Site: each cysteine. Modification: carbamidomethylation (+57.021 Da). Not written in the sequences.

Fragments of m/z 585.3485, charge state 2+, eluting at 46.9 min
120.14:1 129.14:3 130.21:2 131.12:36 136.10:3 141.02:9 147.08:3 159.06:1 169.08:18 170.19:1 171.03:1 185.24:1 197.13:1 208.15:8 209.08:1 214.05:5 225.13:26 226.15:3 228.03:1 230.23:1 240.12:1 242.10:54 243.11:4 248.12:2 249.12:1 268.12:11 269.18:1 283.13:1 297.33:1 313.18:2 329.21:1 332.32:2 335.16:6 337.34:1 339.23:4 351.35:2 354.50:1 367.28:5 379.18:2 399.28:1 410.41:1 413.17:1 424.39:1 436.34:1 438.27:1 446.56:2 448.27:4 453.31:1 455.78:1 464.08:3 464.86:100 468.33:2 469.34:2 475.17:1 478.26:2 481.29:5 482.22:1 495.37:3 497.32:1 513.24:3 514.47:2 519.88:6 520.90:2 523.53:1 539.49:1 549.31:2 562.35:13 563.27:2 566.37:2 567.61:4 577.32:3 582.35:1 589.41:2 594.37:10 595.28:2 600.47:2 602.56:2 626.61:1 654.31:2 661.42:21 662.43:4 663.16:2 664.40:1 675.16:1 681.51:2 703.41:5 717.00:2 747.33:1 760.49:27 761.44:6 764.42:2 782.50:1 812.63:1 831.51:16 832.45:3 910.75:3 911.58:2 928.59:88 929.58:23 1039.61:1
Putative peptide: LQPAVVNISTK
How sure: very high
Molecular formula: C52H92N14O16
Share of listed intensity explained: 64%
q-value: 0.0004
Observed mass: 1168.682 Da
Order taken from the database: L1-Q2
Annotation:
y9(2+)	464.86
y9	928.59
b2	242.10
y7	760.49
b2-NH3	225.13
y9 13C	929.58
y6	661.42
y8	831.51
y5	562.35
y3	335.16
y7 13C	761.44
a5	481.29
y4	448.27
y6 13C	662.43
b3	339.23
y8 13C	832.45
y1-H2O	129.14
y1	147.08
y2	248.12
y5 13C	563.27

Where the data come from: The study covers Rhizobium sp. Leaf68 and Sphingomonas sp. Leaf257. Digestion of the proteins employed trypsin. Which instrument and fragmentation? Orbitrap Fusion and HCD. Fragment masses are of low resolution, good to about 0.5 m/z.